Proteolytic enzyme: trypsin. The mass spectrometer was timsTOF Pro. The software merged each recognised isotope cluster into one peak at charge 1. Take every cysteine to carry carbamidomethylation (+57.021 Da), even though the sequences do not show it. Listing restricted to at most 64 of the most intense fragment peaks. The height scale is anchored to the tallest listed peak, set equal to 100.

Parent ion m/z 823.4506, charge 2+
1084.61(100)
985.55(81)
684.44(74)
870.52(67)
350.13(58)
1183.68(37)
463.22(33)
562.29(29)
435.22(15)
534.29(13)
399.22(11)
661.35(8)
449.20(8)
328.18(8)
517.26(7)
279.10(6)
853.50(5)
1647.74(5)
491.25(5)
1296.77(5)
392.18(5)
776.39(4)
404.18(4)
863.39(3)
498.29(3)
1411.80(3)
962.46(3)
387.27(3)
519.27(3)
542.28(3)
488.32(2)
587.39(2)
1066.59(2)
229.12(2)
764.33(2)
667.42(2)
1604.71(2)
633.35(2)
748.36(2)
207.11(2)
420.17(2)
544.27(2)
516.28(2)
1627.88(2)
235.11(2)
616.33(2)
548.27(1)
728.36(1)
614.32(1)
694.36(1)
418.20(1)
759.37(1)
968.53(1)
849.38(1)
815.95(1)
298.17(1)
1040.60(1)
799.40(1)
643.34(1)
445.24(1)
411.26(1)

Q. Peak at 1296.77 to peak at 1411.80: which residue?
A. The residue matching the gap of 115.03 is aspartate (D), residue mass 115.03.

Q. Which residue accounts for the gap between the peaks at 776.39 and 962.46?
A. The spacing comes out at 186.07. That corresponds to tryptophan (W), residue mass 186.08.

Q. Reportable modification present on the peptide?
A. No reportable modification.

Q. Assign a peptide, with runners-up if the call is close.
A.
* AYDLVVDWPVTLVR | 99%

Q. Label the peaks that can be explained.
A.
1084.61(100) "y9"
985.55(81) "y8"
684.44(74) "y6"
870.52(67) "y7"
350.13(58) "b3"
1183.68(37) "y10"
463.22(33) "b4"
562.29(29) "b5"
435.22(15) "a4"
534.29(13) "y9-NH3++"
399.22(11) "?"
661.35(8) "b6"
449.20(8) "?"
328.18(8) "int(DLV)"
517.26(7) "?"
279.10(6) "int(YD)"
853.50(5) "y7-NH3"
1647.74(5) "?"
491.25(5) "int(YDLV)"
1296.77(5) "y11"
392.18(5) "?"
776.39(4) "b7"
404.18(4) "?"
863.39(3) "?"
498.29(3) "?"
1411.80(3) "y12"
962.46(3) "b8"
387.27(3) "y3"
519.27(3) "?"
542.28(3) "?"
488.32(2) "y4"
587.39(2) "y5"
1066.59(2) "y9-H2O"
229.12(2) "?"
764.33(2) "?"
667.42(2) "y6-NH3"
1604.71(2) "?"
633.35(2) "?"
748.36(2) "?"
207.11(2) "a2"
420.17(2) "?"
544.27(2) "b5-H2O"
516.28(2) "?"
1627.88(2) "?"
235.11(2) "b2"
616.33(2) "?"
548.27(1) "?"
728.36(1) "?"
614.32(1) "?"
694.36(1) "?"
418.20(1) "?"
759.37(1) "?"
968.53(1) "y8-NH3"
849.38(1) "?"
815.95(1) "?"
298.17(1) "int(PVT)"
1040.60(1) "?"
799.40(1) "?"
643.34(1) "b6-H2O"
445.24(1) "?"
411.26(1) "int(PVTL)"